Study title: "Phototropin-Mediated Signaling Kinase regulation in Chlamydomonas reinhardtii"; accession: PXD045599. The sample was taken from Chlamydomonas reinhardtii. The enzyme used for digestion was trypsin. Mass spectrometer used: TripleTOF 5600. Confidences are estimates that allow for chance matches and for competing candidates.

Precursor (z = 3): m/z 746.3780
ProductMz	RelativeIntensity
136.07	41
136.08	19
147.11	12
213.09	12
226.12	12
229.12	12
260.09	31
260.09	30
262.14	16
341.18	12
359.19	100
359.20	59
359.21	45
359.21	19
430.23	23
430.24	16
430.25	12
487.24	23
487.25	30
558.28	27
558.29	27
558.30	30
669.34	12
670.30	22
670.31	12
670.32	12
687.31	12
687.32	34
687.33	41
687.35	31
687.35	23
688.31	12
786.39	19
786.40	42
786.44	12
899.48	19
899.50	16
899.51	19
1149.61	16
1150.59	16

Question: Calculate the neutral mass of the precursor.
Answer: A neutral mass of 2236.112 Da follows from (m/z − 1.00728) × 3.

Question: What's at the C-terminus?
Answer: Lysine, symbol K.

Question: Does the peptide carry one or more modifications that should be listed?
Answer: No, none to report.

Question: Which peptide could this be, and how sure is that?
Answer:
* SGDIDTVADTLSYLVEAGAPDK (secure, 99%)

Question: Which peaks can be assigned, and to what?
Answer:
136.07,immonium Y
147.11,y1
213.09,int. PD
226.12,int. GAP
229.12,int. DI
260.09,b3
262.14,y2
341.18,y3-H2O
359.19,y3
430.23,y4
487.25,y5
558.29,y6
670.30,b7-H2O
687.33,y7
688.31,b7
786.40,y8
899.48,y9

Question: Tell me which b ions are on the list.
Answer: b3 and b7.